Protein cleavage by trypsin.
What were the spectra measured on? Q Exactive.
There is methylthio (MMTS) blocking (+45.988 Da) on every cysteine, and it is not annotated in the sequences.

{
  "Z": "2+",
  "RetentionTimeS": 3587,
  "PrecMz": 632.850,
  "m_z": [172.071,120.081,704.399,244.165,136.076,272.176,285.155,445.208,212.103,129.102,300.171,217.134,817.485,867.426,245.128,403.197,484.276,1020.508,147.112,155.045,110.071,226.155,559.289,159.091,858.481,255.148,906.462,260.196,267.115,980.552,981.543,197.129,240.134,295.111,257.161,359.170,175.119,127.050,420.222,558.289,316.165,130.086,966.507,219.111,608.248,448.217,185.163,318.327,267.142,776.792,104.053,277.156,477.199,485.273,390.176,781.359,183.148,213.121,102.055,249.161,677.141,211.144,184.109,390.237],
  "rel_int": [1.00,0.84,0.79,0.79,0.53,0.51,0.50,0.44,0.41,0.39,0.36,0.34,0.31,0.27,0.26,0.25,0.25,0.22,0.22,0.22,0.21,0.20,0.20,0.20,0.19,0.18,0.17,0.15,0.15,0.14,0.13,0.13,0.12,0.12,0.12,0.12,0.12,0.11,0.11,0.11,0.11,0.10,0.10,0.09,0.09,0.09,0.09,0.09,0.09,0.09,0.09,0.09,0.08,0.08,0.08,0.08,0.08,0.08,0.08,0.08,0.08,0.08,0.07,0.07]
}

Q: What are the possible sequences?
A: GNLYIPFAEIK [near certain, 99%]

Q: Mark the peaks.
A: 102.055: Imm-E | 120.081: Imm-F | 129.102: y1-18 | 130.086: y1-17 | 136.076: Imm-Y | 147.112: y1 | 155.045: b2-17 | 172.071: b2 | 257.161: a3 | 260.196: y2 | 267.142: b3-18 | 285.155: b3 | 316.165: internal-PFA | 390.237: internal-LYI | 420.222: a4 | 445.208: internal-PFAE | 448.217: b4 | 558.289: internal-PFAEI | 704.399: y6 | 817.485: y7 | 980.552: y8

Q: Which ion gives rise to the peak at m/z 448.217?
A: The peak at m/z 448.217 belongs to b4, i.e. the first 4 residues (GNLY), charge 1+.

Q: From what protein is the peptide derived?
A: Cysteine proteinase COT44-like (LOC103506723, A0A1S3CWP8), residues 26 to 36.

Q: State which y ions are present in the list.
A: y1, y2, y6, y7 and y8.

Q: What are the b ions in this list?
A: b2, b3 and b4.